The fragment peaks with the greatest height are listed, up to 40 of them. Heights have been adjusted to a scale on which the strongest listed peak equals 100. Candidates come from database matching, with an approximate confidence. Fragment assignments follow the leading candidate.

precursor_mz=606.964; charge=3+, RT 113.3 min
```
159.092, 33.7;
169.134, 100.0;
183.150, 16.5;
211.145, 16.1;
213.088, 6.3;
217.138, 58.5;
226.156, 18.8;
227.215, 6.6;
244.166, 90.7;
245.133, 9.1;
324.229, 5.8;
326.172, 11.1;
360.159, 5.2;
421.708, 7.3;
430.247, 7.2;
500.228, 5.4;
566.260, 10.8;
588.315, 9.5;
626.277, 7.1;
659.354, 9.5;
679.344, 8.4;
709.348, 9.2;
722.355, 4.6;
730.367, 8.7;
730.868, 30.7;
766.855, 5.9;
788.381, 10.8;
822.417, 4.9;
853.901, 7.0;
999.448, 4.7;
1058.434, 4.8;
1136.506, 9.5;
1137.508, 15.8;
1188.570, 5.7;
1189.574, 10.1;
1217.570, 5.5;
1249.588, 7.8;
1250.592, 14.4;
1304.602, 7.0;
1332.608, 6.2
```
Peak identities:
m/z 244.166: y2
m/z 217.138: a2
m/z 159.092: Imm-W
m/z 226.156: y2-H2O
m/z 183.150: int PL-CO
m/z 211.145: int PL
m/z 326.172: int DPL
m/z 1136.506: y9
m/z 588.315: y5
m/z 659.354: y6
m/z 245.133: b2
m/z 730.367: y12^2
m/z 1249.588: y10
m/z 430.247: y3
m/z 213.088: int DP
m/z 324.229: int PLL
m/z 360.159: b3
m/z 822.417: y7
Possible identities:
* LMDPLLYEYAGTWPK and a sodium ion in place of a proton (+21.982 Da), position not fixed by the fragments 90%
Precursor neutral mass: 1817.870 Da

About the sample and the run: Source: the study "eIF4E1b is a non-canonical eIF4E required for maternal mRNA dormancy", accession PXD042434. Sample origin: Danio rerio. Protein digestion was performed with trypsin. Fragmentation by HCD.